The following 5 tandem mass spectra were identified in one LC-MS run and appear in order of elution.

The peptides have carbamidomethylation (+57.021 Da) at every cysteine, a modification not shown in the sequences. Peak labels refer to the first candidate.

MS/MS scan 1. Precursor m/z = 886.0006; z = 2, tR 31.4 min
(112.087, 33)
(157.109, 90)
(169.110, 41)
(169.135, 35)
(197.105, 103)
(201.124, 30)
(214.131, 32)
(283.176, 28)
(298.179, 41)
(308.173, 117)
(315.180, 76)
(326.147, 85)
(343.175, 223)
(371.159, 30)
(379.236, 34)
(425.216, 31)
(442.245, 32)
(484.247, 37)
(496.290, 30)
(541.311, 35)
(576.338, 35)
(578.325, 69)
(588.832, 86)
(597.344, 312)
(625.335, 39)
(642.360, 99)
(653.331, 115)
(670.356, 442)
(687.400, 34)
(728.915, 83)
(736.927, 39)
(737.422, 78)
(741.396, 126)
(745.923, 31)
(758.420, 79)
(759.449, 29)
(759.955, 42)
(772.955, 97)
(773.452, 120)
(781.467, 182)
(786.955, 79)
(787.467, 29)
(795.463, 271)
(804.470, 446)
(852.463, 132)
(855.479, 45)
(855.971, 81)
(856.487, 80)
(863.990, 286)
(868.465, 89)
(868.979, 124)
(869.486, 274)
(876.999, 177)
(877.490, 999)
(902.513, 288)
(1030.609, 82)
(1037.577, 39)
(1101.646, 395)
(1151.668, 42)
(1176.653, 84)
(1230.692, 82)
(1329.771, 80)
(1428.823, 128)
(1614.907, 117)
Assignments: y5 at 578.325; y8 at 902.513; y9 at 1030.609; y10 at 1101.646; y11 at 1230.692; y12 at 1329.771; y13 at 1428.823; y15 at 1614.907; b2 at 214.131; b3 at 343.175; b4 at 442.245; b5 at 541.311; b6 at 670.356; b7 at 741.396; b8 at 869.486; b10 at 1037.577; b11 2+ at 597.344; b14 2+ at 745.923; b15 2+ at 795.463; b2-NH3 at 197.105; b3-NH3 at 326.147; b4-NH3 at 425.216; b6-NH3 at 653.331; b8-NH3 at 852.463; b11-NH3 at 1176.653; b11-NH3 2+ at 588.832; b14-H2O 2+ at 736.927; b14-NH3 2+ at 737.422; b15-NH3 2+ at 786.955; a3 at 315.180; a6 at 642.360; precursor-H2O 2+ at 876.999; precursor-NH3 2+ at 877.490; VT internal at 201.124; PVT internal at 298.179; imm(R-NH3) at 112.087
Peptide candidates:
1. RGEVVEAKPARPVTVY 99%
Formula: C79H131N23O23 | Matched intensity: 69% | Bonds covered: 12 of 15 | Precursor neutral mass: 1769.987 Da

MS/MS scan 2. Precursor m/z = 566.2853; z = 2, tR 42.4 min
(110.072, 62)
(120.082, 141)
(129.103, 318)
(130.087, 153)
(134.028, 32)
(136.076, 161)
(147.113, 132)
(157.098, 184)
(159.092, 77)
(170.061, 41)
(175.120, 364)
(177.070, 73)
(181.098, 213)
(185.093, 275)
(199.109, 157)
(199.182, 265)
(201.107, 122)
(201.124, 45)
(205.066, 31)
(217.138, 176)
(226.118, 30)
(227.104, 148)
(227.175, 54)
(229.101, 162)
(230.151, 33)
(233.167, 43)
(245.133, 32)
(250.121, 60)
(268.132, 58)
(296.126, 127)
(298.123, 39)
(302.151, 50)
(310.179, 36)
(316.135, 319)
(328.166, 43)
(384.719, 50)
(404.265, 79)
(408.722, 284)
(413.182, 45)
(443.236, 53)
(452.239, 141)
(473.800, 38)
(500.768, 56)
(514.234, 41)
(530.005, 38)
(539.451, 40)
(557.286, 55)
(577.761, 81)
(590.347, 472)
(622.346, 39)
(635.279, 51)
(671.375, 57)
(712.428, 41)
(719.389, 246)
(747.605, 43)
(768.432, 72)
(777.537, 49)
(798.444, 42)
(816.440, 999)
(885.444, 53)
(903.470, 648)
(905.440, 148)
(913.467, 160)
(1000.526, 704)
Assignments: y1 at 175.120; y3 at 404.265; y4 at 590.347; y5 at 719.389; y6 at 816.440; y6 2+ at 408.722; y7 at 903.470; y7 2+ at 452.239; y8 at 1000.526; y8 2+ at 500.768; b2 at 229.101; b3 at 316.135; b4 at 413.182; y7-H2O 2+ at 443.236; b3-H2O at 298.123; a2 at 201.107; precursor-H2O 2+ at 557.286; PS-CO internal at 157.098; PS internal at 185.093; PE-CO internal at 199.109; PE internal at 227.104; TK internal at 230.151; PEWT internal at 514.234; imm(W) at 159.092
Peptide candidates:
1. MPSPEWTKR 99%
Formula: C50H78N14O14S | Matched intensity: 63% | Bonds covered: 7 of 8 | Precursor neutral mass: 1130.556 Da

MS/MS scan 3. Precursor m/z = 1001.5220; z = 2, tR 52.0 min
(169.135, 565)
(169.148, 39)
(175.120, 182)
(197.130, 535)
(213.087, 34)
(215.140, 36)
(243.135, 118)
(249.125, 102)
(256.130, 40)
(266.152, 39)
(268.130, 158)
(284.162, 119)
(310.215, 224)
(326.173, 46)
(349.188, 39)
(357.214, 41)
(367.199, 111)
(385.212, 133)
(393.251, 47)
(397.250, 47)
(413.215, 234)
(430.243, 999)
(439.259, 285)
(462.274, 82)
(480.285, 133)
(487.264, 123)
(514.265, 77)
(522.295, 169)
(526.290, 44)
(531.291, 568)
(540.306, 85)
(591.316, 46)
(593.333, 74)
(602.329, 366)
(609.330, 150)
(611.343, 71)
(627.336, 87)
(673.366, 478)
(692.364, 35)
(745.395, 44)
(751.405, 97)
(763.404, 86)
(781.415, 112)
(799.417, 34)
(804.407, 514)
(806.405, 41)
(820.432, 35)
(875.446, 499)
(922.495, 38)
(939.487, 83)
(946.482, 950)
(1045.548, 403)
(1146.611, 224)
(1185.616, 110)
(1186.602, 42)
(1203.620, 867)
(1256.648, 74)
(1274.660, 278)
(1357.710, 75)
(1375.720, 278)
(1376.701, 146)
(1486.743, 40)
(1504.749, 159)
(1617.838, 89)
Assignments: y1 at 175.120; y4 at 430.243; y5 at 531.291; y6 at 602.329; y7 at 673.366; y8 at 804.407; y9 at 875.446; y10 at 946.482; y11 at 1045.548; y13 at 1203.620; y14 at 1274.660; y16 at 1504.749; y17 at 1617.838; b4 at 385.212; b6 at 627.336; b8 at 799.417; y4-NH3 at 413.215; y5-NH3 at 514.265; y13-H2O at 1185.616; y13-NH3 at 1186.602; y14-H2O at 1256.648; y16-H2O at 1486.743; b3-H2O at 268.130; b4-H2O at 367.199; b5-H2O at 480.285; b6-H2O at 609.330; b8-H2O at 781.415; b10-H2O at 939.487; a4 at 357.214; PV-CO internal at 169.135; PV internal at 197.130; LE-CO internal at 215.140; LE internal at 243.135; PSA internal at 256.130; SPV-H2O internal at 266.152; SPV internal at 284.162; PVL internal at 310.215; SPVL internal at 397.250; PVLE internal at 439.259; PVLET internal at 540.306; PVLETA internal at 611.343
Peptide candidates:
1. TSPVLETAGTVAAMAATPSAR 99%
Formula: C84H144N24O30S | Matched intensity: 84% | Bonds covered: 14 of 20 | Precursor neutral mass: 2001.029 Da

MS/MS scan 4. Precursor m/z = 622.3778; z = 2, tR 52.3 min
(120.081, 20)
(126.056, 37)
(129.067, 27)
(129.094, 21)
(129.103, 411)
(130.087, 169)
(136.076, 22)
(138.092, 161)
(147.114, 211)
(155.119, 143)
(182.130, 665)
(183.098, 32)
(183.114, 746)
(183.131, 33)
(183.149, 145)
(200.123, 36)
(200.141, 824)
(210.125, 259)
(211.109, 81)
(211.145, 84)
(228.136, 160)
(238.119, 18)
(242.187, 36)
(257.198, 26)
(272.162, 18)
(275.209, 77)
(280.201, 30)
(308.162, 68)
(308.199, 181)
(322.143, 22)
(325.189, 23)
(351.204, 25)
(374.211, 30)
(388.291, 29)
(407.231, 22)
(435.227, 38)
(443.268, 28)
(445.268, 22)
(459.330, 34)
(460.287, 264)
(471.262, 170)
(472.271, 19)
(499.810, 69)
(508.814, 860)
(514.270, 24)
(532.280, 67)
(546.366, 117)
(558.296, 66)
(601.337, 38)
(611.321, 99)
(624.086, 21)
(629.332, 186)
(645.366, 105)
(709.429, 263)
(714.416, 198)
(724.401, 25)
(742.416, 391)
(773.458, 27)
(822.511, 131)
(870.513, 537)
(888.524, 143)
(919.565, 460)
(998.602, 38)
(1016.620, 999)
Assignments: y1 at 147.114; y2 at 275.209; y3 at 388.291; y4 at 459.330; y5 at 546.366; y6 at 709.429; y7 at 822.511; y8 at 919.565; y8 2+ at 460.287; y9 at 1016.620; y9 2+ at 508.814; b2 at 228.136; b3 at 325.189; y1-H2O at 129.103; y1-NH3 at 130.087; y2-H2O at 257.198; y9-H2O at 998.602; y9-H2O 2+ at 499.810; b2-H2O at 210.125; b2-NH3 at 211.109; b3-NH3 at 308.162; a2 at 200.141; PL-CO internal at 183.149; PL internal at 211.145; LK internal at 242.187; SAL internal at 272.162; PPL internal at 308.199; YSA internal at 322.143; PLY internal at 374.211; LYSA internal at 435.227; PPLY internal at 471.262; PLYSA internal at 532.280; PPLYS internal at 558.296; PPLYSA internal at 629.332; PLYSAL internal at 645.366; imm(Y) at 136.076
Peptide candidates:
1. QVPPLYSALKK 99%
Formula: C59H98N14O15 | Matched intensity: 65% | Bonds covered: 9 of 10 | Precursor neutral mass: 1242.741 Da

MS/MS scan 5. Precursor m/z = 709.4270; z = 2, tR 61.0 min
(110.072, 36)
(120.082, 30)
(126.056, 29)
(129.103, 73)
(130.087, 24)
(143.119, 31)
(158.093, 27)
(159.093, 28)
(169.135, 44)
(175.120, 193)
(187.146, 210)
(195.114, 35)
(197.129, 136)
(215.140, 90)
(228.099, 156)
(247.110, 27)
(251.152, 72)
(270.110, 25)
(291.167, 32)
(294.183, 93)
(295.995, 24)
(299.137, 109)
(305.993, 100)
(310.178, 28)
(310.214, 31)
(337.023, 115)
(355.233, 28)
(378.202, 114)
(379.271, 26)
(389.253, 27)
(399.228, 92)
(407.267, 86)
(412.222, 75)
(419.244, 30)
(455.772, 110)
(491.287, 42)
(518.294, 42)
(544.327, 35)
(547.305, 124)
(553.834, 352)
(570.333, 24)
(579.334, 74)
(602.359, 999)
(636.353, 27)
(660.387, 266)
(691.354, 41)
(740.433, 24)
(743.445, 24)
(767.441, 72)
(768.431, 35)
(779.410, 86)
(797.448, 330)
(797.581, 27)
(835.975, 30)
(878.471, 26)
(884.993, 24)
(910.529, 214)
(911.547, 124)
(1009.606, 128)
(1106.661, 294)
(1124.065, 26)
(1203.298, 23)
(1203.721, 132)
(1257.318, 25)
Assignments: y1 at 175.120; y3 at 419.244; y4 at 547.305; y5 at 660.387; y6 at 797.448; y6 2+ at 399.228; y7 at 910.529; y7 2+ at 455.772; y8 at 1009.606; y9 at 1106.661; y9 2+ at 553.834; y10 at 1203.721; y10 2+ at 602.359; b2 at 215.140; y1-NH3 at 158.093; b2-H2O at 197.129; b3-H2O at 294.183; a2 at 187.146; PP internal at 195.114; LH internal at 251.152; PVL internal at 310.214; LQL internal at 355.233; LPPV internal at 407.267; PPVLH internal at 544.327; imm(H) at 110.072
Peptide candidates:
1. TLPPVLHLQLMR 99%
Formula: C65H112N18O15S | Matched intensity: 68% | Bonds covered: 9 of 11 | Precursor neutral mass: 1416.839 Da

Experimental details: Organism: Homo sapiens. These are HCD spectra.